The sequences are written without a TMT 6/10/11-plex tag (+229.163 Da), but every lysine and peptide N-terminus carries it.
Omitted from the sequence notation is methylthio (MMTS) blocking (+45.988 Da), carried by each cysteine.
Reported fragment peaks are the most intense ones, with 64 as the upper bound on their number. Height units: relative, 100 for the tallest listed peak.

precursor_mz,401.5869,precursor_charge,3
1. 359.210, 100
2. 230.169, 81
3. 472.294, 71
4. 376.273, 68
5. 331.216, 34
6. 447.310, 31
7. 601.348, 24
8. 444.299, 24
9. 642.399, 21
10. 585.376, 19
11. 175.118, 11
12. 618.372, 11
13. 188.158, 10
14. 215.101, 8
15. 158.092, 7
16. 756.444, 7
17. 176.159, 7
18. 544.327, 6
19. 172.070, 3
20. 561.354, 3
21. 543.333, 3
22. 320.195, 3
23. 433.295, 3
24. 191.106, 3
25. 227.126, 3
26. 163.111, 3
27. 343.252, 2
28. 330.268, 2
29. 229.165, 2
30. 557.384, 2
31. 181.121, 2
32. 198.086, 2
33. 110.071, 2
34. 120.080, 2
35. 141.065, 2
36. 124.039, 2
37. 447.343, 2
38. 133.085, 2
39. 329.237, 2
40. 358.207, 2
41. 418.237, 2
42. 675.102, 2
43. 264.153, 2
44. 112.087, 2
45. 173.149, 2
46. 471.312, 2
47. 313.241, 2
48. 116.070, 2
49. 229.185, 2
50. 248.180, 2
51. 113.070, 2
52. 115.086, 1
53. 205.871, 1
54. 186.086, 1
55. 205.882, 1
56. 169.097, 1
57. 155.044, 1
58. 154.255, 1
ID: EILGNAK
Confidence in the match: high, 85%
Other candidates: ELLGNAK [very low, 15%]
Modifications: only the fixed ones
Formula: C48[13C]8H97N11[15N]2O15
Mass error: -3.9 ppm
Bonds covered: 6 of 6
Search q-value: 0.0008
Precursor neutral mass: 1201.739 Da
Order not fixed by the main ion series: none
Peak annotations for the first candidate: 158.092 = NA-CO internal | 172.070 = GN internal | 186.086 = NA internal | 230.169 = tag ion | 331.216 = a1 | 359.210 = b1 | 376.273 = y1 | 444.299 = a2 | 447.310 = y2 | 472.294 = b2 | 544.327 = y3-NH3 | 557.384 = a3 | 561.354 = y3 | 585.376 = b3 | 601.348 = y4-NH3 | 618.372 = y4 | 642.399 = b4 | 756.444 = b5

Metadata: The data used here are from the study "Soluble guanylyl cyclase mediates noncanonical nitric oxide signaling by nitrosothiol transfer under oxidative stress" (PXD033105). Species listed for the study: Mus musculus and Rattus norvegicus. Enzyme used for proteolysis: trypsin. MS/MS acquired on Q Exactive HF.